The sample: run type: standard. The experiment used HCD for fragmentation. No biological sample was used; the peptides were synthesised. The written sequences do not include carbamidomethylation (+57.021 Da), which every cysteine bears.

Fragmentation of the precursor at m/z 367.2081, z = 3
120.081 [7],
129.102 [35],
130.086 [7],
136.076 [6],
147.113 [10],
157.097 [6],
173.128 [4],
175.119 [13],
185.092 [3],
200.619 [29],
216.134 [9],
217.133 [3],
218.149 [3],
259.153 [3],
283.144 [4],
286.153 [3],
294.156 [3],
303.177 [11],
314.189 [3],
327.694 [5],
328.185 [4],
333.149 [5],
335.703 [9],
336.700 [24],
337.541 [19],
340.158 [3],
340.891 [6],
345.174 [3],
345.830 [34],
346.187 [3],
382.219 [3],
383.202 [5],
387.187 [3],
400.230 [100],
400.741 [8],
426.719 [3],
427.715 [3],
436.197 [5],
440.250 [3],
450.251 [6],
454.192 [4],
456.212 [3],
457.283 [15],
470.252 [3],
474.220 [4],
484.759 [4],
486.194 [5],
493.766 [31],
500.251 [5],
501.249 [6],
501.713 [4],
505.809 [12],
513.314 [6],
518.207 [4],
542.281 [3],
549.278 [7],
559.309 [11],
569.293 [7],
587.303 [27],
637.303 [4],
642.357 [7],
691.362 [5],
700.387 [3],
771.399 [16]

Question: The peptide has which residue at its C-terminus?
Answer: Arginine, R.

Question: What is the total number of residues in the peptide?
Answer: 9 amino acid residues.

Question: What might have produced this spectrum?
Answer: LSKEELPQR
Match confidence: 99%

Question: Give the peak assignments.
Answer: a2 at 173.128 | y1 at 175.119 | y3^2 at 200.619 | int. SK at 216.134 | y2-NH3 at 286.153 | b5^2 at 294.156 | y2 at 303.177 | int. SKE at 345.174 | y3-H2O at 382.219 | y3-NH3 at 383.202 | int. KEE at 387.187 | y3 at 400.230 | b4-H2O at 440.250 | y7^2 at 450.251 | int. SKEE at 474.220 | y8-H2O^2 at 484.759 | y8^2 at 493.766 | y4 at 513.314 | a5 at 559.309 | b5-H2O at 569.293 | b5 at 587.303 | y5 at 642.357 | b6 at 700.387 | y6 at 771.399

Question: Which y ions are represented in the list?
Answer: y1, y2, y3, y4, y5, y6, y7 and y8.